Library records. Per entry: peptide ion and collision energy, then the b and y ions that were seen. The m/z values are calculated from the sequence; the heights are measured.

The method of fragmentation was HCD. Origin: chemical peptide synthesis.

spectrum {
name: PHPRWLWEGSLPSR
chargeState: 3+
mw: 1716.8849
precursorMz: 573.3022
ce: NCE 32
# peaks
742.3939:100 (y12++)
235.1190:34 (b2)
616.3413:12 (y6)
175.1190:7 (y1)
745.3839:7 (y7)
810.9233:7 (y13++)
359.2037:5 (y3)
931.4632:3 (y8)
394.2217:2 (b6++)
559.3198:2 (y5)
693.8675:2 (y11++)
787.4362:2 (b6)
1230.6266:2 (y10)
472.2878:1 (y4)
}

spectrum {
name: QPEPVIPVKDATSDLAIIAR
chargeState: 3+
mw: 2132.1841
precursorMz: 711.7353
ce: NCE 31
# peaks
735.4197:100 (y14++)
858.5043:54 (y8)
543.3613:48 (y5)
1145.6161:48 (y11)
637.3591:45 (y12++)
959.5520:41 (y9)
791.9618:37 (y15++)
656.4454:35 (y6)
771.4723:32 (y7)
472.3242:29 (y4)
1030.5891:27 (y10)
890.0223:20 (y17++)
359.2401:19 (y3)
175.1190:12 (y1)
1273.7111:12 (y12)
1469.8323:11 (y14)
246.1561:8 (y2)
226.1186:6 (b2)
355.1612:6 (b3)
686.8934:6 (y13++)
954.5436:6 (y18++)
664.3665:5 (b6)
841.4960:4 (y16++)
1372.7794:3 (y13)
1003.0701:1 (y19++)
}

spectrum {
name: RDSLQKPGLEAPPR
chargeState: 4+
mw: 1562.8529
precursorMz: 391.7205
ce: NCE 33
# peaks
369.2245:100 (y3)
175.1190:58 (y1)
272.1717:57 (y2)
600.3100:56 (b5)
440.2616:49 (y4)
185.1159:34 (y3++)
359.1674:30 (b3)
472.2514:19 (b4)
441.7432:18 (b8++)
728.4050:16 (b6)
272.1353:15 (b2)
498.2853:14 (b9++)
562.8066:10 (b10++)
569.3042:10 (y5)
836.4625:9 (y8)
418.7349:3 (y8++)
739.4097:3 (y7)
220.6344:2 (y4++)
482.7823:2 (y9++)
598.3251:2 (b11++)
413.2325:1 (b7++)
682.3882:1 (y6)
}

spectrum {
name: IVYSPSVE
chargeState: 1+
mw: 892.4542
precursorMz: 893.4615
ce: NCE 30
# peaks
431.2137:100 (y4)
213.1598:24 (b2)
518.2457:19 (y5)
247.1288:16 (y2)
376.2231:12 (b3)
463.2551:9 (b4)
334.1609:5 (y3)
148.0604:4 (y1)
647.3399:3 (b6)
}

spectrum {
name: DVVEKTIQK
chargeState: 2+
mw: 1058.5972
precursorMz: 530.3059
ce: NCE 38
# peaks
215.1026:100 (b2)
147.1128:51 (y1)
746.4407:51 (y6)
845.5091:51 (y7)
617.3981:43 (y5)
489.3031:41 (y4)
275.1714:27 (y2)
388.2554:22 (y3)
314.1711:19 (b3)
423.2582:19 (y7++)
672.3563:14 (b6)
309.2027:5 (y5++)
373.7240:5 (y6++)
443.2137:5 (b4)
785.4404:5 (b7)
}

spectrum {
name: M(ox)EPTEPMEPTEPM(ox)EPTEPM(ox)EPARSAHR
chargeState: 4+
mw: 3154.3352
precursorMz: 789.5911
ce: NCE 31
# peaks
747.8596:100 (y13++)
623.2857:55 (y16+++)
604.2283:35 (b5)
934.4249:35 (y16++)
584.2880:29 (y10++)
374.1380:26 (b3)
812.3808:23 (y14++)
277.0853:16 (b2)
498.9088:16 (y13+++)
701.2811:16 (b6)
732.3334:16 (y19+++)
961.3641:16 (b8)
175.1190:13 (y1)
699.3331:6 (y12++)
1288.5072:6 (b11)
397.7226:3 (y7++)
475.1857:3 (b4)
885.8985:3 (y15++)
}

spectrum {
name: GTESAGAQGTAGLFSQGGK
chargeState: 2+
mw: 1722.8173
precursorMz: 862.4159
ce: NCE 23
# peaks
1022.5266:100 (y11)
1278.6437:82 (y14)
1150.5851:55 (y12)
793.4203:45 (y8)
476.2463:36 (y5)
623.3148:36 (y6)
864.4574:36 (y9)
261.1557:27 (y3)
574.2467:27 (b7)
702.3053:27 (b8)
718.8600:27 (y16++)
446.1881:18 (b5)
783.3813:18 (y17++)
965.5051:18 (y10)
1221.6222:18 (y13)
1349.6808:18 (y15)
675.3441:9 (y15++)
860.3745:9 (b10)
1248.5854:9 (b14)
}

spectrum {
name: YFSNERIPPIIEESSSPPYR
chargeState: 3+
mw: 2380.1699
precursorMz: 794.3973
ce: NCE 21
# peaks
532.2878:100 (y4)
794.9039:93 (b13++)
793.3839:52 (y7)
730.3826:39 (b12++)
910.4418:39 (b7)
619.3198:38 (y5)
706.3519:38 (y6)
736.3750:37 (y13++)
665.8613:32 (b11++)
922.4265:30 (y8)
609.3193:29 (b10++)
838.4199:24 (b14++)
1051.4691:24 (y9)
1217.6313:23 (b10)
1036.0264:18 (y18++)
925.4520:17 (b16++)
552.7773:15 (b9++)
311.1390:11 (b2)
1330.7155:11 (b11)
1164.5531:10 (y10)
582.7802:9 (y10++)
266.6476:8 (y4++)
504.2509:8 (b8++)
881.9360:7 (b15++)
435.2350:6 (y3)
526.2382:6 (y9++)
175.1190:5 (y1)
797.3577:5 (b6)
992.5104:3 (y17++)
1459.7579:3 (b12)
455.7245:2 (b7++)
870.9676:2 (y15++)
1007.4945:2 (b8)
1104.0364:2 (b19++)
1104.5472:2 (b9)
1374.6899:2 (y12)
397.1956:1 (y7++)
461.7169:1 (y8++)
792.9171:1 (y14++)
935.4889:1 (y16++)
1109.5605:1 (y19++)
1277.6372:1 (y11)
}

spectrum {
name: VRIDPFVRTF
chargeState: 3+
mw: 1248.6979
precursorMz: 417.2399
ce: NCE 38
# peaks
484.2878:100 (b4)
522.3035:89 (y4)
669.3719:33 (y5)
256.1768:32 (b2)
581.3406:31 (b5)
423.2350:27 (y3)
369.2609:8 (b3)
766.4246:8 (y6)
267.1339:7 (y2)
166.0863:4 (y1)
242.6475:4 (b4++)
728.4090:4 (b6)
}